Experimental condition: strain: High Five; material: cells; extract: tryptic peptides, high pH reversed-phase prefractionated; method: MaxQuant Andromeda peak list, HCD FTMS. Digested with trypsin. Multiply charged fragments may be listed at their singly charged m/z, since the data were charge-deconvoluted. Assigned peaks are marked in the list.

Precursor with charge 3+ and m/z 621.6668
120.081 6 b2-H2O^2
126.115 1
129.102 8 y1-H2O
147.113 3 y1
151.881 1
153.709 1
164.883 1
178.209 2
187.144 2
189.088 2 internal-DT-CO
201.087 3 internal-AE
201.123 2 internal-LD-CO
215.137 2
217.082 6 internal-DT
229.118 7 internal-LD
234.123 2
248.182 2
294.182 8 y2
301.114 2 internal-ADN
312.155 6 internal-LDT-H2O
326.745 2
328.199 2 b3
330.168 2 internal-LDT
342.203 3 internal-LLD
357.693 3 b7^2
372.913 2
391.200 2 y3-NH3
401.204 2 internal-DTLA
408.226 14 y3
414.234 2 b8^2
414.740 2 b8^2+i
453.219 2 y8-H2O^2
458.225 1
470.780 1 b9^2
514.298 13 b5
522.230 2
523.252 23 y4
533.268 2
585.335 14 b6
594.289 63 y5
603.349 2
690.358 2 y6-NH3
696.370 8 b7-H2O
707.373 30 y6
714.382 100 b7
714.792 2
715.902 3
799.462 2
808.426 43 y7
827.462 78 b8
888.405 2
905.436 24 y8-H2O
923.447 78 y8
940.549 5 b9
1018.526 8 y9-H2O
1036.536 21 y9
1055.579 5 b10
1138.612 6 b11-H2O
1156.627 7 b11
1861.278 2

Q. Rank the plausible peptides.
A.
#1 KQASVAELLDTLADNFK (99%)